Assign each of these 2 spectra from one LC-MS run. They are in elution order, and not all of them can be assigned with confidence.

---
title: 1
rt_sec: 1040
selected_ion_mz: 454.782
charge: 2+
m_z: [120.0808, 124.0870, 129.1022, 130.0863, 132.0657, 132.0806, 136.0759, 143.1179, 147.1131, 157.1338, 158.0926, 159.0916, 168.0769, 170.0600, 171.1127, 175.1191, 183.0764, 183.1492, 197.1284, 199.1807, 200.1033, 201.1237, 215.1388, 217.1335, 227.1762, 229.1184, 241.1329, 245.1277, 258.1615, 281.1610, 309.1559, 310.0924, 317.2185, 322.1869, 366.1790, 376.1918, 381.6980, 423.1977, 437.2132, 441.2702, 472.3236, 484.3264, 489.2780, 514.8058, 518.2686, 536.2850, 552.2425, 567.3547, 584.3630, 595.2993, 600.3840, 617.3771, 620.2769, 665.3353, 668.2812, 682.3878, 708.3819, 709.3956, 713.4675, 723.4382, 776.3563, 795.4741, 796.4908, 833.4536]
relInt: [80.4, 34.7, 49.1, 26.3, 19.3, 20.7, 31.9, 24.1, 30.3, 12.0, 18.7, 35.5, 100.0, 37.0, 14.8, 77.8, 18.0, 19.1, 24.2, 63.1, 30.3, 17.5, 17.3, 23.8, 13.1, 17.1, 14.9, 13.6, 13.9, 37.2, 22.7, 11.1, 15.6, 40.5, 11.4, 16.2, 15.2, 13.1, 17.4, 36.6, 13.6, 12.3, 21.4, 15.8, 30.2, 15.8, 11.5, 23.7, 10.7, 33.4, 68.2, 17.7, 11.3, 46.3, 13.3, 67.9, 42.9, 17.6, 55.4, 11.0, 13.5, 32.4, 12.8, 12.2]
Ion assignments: {"147.11": "y1", "317.22": "y3", "682.39": "y6", "795.47": "y7", "227.18": "b2", "129.10": "y1-H2O", "130.09": "y1-NH3", "199.18": "a2"}
Sequence: LLDLHGLK, 80%; alternatively other, 20%

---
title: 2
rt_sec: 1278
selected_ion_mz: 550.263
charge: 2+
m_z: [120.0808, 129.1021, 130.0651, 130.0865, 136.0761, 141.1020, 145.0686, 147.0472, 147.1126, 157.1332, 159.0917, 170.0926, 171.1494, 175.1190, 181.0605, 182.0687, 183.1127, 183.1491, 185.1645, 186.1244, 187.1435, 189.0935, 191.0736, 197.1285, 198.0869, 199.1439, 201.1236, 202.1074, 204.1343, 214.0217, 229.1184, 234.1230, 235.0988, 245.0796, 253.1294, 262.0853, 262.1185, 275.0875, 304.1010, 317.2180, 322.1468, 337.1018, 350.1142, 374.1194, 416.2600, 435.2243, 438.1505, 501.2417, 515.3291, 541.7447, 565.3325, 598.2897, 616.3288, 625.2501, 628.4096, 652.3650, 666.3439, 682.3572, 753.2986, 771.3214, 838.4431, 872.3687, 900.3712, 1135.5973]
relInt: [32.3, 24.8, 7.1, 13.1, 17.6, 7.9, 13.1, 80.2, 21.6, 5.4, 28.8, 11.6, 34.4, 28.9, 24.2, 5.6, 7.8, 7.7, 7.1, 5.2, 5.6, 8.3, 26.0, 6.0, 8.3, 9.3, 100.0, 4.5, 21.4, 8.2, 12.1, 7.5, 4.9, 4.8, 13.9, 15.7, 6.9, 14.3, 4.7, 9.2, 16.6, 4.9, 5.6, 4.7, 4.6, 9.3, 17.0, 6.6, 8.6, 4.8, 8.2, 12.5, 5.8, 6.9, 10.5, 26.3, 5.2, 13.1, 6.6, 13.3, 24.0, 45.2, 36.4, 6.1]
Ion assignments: {"147.11": "y1", "204.13": "y2", "317.22": "y3", "565.33": "y5", "652.37": "y6", "838.44": "y7", "262.09": "b2", "129.10": "y1-H2O", "130.09": "y1-NH3", "186.12": "y2-H2O", "198.09": "b2-CH4SO", "120.08": "imm(F)", "159.09": "imm(W)"}
Sequence: NM(ox)WSTFLGK, 85%; alternatively other, 15%
Modifications: oxidation on M2
Elemental formula: C50H74N12O14S
Residues whose order the peaks leave open: N1-M2, T5-F6

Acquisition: Proteins were digested with trypsin. Setup: Q Exactive HF, HCD.